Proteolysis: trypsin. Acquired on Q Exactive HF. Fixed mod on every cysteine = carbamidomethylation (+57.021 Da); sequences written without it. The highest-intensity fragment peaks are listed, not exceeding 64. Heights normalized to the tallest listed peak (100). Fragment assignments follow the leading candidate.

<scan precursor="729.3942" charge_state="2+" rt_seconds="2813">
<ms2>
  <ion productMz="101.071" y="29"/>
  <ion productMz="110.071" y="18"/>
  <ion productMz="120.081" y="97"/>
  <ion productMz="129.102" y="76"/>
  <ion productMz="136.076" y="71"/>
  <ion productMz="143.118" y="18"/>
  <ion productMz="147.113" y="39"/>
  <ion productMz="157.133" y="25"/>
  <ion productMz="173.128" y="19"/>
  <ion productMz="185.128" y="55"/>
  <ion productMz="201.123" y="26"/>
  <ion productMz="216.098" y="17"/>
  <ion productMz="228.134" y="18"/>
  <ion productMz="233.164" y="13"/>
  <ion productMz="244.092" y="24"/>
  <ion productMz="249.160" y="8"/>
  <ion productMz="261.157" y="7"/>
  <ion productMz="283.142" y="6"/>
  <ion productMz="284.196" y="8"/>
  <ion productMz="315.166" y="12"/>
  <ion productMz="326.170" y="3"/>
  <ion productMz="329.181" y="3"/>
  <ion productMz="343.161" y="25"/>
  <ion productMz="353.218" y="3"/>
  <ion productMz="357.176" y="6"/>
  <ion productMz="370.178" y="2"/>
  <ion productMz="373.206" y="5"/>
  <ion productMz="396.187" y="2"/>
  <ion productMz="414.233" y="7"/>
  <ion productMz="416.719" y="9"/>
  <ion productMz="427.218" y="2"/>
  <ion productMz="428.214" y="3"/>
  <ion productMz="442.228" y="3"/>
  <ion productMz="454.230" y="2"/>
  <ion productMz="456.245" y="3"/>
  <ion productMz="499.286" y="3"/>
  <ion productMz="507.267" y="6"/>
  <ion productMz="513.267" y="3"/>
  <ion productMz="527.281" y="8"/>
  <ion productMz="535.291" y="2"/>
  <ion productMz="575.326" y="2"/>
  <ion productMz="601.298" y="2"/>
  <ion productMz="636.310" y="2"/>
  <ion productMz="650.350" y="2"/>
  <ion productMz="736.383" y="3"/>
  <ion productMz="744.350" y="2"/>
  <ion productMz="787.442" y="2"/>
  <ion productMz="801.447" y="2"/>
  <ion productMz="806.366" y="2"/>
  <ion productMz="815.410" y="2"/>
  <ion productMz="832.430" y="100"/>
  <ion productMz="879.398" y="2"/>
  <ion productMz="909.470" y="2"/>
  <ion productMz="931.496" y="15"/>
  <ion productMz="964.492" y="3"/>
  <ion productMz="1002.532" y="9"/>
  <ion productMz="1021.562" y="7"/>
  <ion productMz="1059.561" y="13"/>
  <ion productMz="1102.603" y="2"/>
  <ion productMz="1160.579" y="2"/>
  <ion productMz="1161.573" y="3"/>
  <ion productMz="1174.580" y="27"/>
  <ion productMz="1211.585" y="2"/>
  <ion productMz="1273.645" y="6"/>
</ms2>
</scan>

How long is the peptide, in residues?
Peptide length = 14 residues.

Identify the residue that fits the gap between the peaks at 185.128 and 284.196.
The residue matching the gap of 99.068 is valine (V), residue mass 99.068.

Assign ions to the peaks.
y4 (507.267) | y5 (636.310) | y7 (832.430) | y7²⁺ (416.719) | y8 (931.496) | y9 (1002.532) | y10 (1059.561) | y11 (1174.580) | y12 (1273.645) | b2 (185.128) | b3 (284.196) | b5 (456.245) | b6 (527.281) | y7-NH3 (815.410) | a2 (157.133) | a6 (499.286) | internal GAV (228.134) | internal N(deam)GA (244.092) | internal PVE (326.170) | internal AVN(deam)G (343.161) | internal VEQ (357.176) | internal PVEQ (454.230) | internal PVEQF (601.298) | imm Q (101.071) | imm F (120.081)

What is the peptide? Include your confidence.
LAVN(deam)GAVPVEQFGR
ID confidence: confident, 99%